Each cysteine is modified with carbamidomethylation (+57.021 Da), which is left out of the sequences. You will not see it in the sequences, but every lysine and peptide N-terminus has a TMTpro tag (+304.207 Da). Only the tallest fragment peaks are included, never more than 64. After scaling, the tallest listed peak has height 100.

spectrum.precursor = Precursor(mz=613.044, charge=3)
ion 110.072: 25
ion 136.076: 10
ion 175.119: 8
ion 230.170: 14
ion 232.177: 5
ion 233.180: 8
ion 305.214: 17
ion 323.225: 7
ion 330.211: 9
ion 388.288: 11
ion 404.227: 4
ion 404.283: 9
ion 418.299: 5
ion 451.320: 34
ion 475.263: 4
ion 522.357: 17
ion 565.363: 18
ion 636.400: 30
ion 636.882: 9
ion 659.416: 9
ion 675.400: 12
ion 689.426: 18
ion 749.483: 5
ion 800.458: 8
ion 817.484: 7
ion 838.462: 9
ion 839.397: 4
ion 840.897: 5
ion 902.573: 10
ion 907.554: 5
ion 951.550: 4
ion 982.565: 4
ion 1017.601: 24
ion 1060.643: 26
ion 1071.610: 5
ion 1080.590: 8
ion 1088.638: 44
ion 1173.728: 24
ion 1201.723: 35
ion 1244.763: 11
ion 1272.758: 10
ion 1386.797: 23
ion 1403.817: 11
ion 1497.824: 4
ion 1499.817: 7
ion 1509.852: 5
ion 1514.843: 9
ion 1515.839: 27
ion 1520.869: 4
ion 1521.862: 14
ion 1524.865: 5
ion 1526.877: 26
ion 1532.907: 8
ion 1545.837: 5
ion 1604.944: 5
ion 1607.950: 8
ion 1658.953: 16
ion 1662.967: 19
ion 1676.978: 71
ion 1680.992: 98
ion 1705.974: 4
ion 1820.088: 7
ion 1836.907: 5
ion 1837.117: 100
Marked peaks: 451.320: y(1)+ +K | 565.363: y(2)+ +N | 636.400: y(3)+ +A | 749.483: y(4)+ +I | 907.554: y(6)+ +SA | 418.299: b(1)+ +I | 689.426: b(3)+ +RD | 817.484: b(4)+ +Q | 1017.601: b(6)+ +LS | 1088.638: b(7)+ +A | 1201.723: b(8)+ +I | 1272.758: b(9)+ +A | 636.882: b(9)++ | 1386.797: b(10)+ +N | 800.458: b(4)-NH3+ | 1071.610: b(7)-NH3+ | 1060.643: a(7)+ | 1173.728: a(8)+ | 1244.763: a(9)+ | 1837.117: prec+ | 305.214: whole tag
Interpretation: IRDQLSAIANK - 99%
Cleavages seen: 9 of 10; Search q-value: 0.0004; Protein match: COMM domain-containing protein 9 (COMMD9, A0A9F2R3E7); Position in protein: 188-198; Organism: Python bivittatus

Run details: The specimen is from Python bivittatus. Sample details: material: heart ventricle tissue; mixed: pooled feeding timepoints (TMT multiplex). Enzyme: trypsin. Tandem mass spectra were obtained on Q Exactive HF-X. The software merged each recognised isotope cluster into one peak at charge 1.